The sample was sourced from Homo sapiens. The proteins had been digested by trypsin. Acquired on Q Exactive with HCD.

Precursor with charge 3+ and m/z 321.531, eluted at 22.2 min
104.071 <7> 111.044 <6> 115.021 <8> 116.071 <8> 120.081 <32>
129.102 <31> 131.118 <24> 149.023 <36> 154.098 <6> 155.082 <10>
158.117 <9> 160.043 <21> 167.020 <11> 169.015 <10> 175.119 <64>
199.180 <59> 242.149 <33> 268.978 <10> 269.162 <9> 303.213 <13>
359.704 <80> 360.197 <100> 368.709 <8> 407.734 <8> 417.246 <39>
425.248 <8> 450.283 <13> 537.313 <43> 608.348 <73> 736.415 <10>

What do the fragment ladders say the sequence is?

With m/z 321.531 and charge 3+, the precursor has a neutral mass of 961.571 Da.

y series from the C-terminal end, starting value H2O + H+ (19.018):
y1 175.119: +156.101 = R
y2 303.213: +128.094 = K
y3 450.283: +147.070 = F
y4 537.313: +87.030 = S
y5 608.348: +71.035 = A
y6 736.415: +128.067 = Q
Last y ion to MH+: 226.16 = tentatively L/I + L/I

Together the steps give [226.16 Da]QASFKR, with each open stretch written as its mass.

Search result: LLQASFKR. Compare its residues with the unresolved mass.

LL accounts for the 226.16 gap (calc. 226.168).
Peptide mass: 961.571 Da (calculated).

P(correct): 99%
Explained peaks: 120.081 immonium F, 175.119 y1, 199.180 a2, 242.149 internal LQ, 269.162 y4^2, 303.213 y2, 359.704 y6-18^2, 360.197 y6-17^2, 368.709 y6^2, 425.248 y7^2, 450.283 y3, 537.313 y4, 608.348 y5, 736.415 y6